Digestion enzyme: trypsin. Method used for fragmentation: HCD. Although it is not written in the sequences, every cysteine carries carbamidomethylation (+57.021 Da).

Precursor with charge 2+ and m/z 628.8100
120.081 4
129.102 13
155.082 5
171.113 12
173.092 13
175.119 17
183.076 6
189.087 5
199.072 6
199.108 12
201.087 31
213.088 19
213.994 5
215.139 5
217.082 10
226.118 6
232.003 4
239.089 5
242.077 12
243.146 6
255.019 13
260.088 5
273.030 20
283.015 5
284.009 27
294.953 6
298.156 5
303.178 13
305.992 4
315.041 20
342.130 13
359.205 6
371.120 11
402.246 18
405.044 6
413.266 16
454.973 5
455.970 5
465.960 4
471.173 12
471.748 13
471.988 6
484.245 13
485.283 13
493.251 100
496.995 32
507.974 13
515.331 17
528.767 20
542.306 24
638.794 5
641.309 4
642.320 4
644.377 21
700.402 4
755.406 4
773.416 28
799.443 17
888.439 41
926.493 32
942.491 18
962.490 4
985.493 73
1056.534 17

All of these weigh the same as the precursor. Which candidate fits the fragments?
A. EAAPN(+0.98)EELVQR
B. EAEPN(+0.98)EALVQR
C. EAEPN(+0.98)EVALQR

Pick A, EAAPN(+0.98)EELVQR.

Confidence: 0.99
Peaks accounted for:
* 173.09 = a(2)
* 175.12 = y(1)
* 183.08 = b(2)-H2O
* 201.09 = b(2)
* 213.09 = internal PN(+0.98)
* 303.18 = y(2)
* 342.13 = internal PN(+0.98)E
* 402.25 = y(3)
* 471.17 = internal PN(+0.98)EE
* 484.25 = y(8)-H2O^2+
* 493.25 = y(8)^2+
* 515.33 = y(4)
* 528.77 = y(9)^2+
* 644.38 = y(5)
* 755.41 = y(6)-H2O
* 773.42 = y(6)
* 888.44 = y(7)
* 985.49 = y(8)
* 1056.53 = y(9)